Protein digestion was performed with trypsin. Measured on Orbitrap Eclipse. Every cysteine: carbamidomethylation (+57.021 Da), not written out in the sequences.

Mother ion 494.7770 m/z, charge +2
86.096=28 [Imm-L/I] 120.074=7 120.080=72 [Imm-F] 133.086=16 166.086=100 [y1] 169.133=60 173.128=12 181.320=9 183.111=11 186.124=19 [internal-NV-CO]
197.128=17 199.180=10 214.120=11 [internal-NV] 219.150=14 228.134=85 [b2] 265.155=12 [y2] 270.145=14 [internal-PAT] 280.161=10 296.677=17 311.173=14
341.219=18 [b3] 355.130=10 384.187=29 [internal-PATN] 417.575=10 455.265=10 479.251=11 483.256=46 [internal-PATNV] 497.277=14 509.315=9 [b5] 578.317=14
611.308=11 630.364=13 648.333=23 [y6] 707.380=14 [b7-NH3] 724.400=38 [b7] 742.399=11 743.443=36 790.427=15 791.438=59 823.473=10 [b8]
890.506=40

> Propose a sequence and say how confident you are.
LNIPATNVF, confident

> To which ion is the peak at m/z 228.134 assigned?
It is b2 at m/z 228.134: the first 2 residues (LN), charge 1+.

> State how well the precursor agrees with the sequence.
With a calculated m/z of 494.7767, the error comes to +0.5 ppm.

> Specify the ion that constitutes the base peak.
The ion observed at m/z 166.086 is y1. It represents the last residue (F), charge 1+.

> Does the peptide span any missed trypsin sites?
No site was missed.